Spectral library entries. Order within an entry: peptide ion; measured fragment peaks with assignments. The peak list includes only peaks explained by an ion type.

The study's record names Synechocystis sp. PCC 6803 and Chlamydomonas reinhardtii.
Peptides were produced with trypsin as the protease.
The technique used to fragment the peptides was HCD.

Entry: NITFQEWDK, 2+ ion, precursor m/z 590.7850
[
120.081 (5.17) (Imm-F)
129.102 (2.71) (y1-H2O)
130.086 (3.32) (y1-NH3)
147.113 (7.53) (y1)
159.091 (3.88) (Imm-W)
200.139 (100.00) (a2)
221.129 (8.36) (TF-CO internal)
228.134 (15.77) (b2)
249.123 (2.87) (TF internal)
258.108 (6.93) (QE internal)
262.139 (7.04) (y2)
276.134 (3.44) (FQ internal)
302.115 (1.62) (WD internal)
311.170 (3.28) (b3-H2O)
329.180 (2.33) (b3)
377.182 (5.38) (TFQ internal)
405.176 (5.42) (FQE internal)
448.218 (18.81) (y3)
506.222 (9.54) (TFQE internal)
559.252 (4.93) (y4-H2O)
577.259 (11.37) (y4)
687.307 (3.32) (y5-H2O)
688.291 (7.79) (y5-NH3)
705.316 (10.42) (y5)
852.385 (21.47) (y6)
935.430 (2.44) (y7-H2O)
953.433 (57.18) (y7)
]
Posterior probability: 0.99